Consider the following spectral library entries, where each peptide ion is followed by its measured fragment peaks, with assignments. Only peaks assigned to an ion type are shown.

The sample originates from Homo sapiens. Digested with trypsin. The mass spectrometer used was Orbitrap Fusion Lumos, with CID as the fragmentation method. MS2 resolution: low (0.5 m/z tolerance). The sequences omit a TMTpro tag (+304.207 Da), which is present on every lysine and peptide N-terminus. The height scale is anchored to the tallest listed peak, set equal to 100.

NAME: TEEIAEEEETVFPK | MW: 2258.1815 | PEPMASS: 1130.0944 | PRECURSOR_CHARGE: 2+
mass/charge  I(rel) %  Annotation
1808.93  5  b13
1712.83  53  b12 13C
1711.82  87  b12
1693.77  6  b12-H2O
1683.82  6  a12
1595.78  7  y11
1565.76  17  b11 13C
1564.76  31  b11
1547.74  41  b11-H2O 13C
1546.74  85  b11-H2O
1483.71  8  y10 13C
1482.78  15  y10
1466.69  12  b10 13C
1465.71  26  b10
1448.71  8  b10-H2O 13C
1447.74  23  b10-H2O
1411.74  11  y9
1365.67  9  b9 13C
1364.67  34  b9
1282.74  14  y8
1236.59  7  b8 13C
1235.60  21  b8
1153.70  8  y7
1121.21  7  precursor-H2O++
1107.76  12  b7 13C
1106.63  21  b7
1024.66  6  y6
978.61  8  b6 13C
977.66  22  b6
895.67  10  y5
878.66  16  y5-NH3
877.68  8  y5-H2O
848.56  13  b5
794.61  8  y4
777.49  19  b4
696.59  11  y3 13C
695.56  67  y3
677.57  8  y3-H2O
664.38  15  b3
549.45  12  y2 13C
548.45  100  y2
451.37  28  y1
Chance of being right: 0.99

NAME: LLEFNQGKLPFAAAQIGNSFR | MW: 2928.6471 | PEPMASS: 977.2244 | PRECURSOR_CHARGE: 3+
mass/charge  I(rel) %  Annotation
1392.73  21  y13 13C
1391.77  19  y13
1278.66  100  y12
1200.43  18  y19++
1049.61  18  b6
1035.59  17  y10 13C
1034.57  20  y10
1020.08  26  b13++
964.49  20  y9 13C
963.53  28  y9
948.94  21  b11++
945.52  28  y9-H2O
921.65  23  b5
913.02  56  y14++
893.57  16  a5
826.48  43  b9++
770.19  91  b8++
660.43  24  b3
580.35  24  y5
Chance of being right: 0.99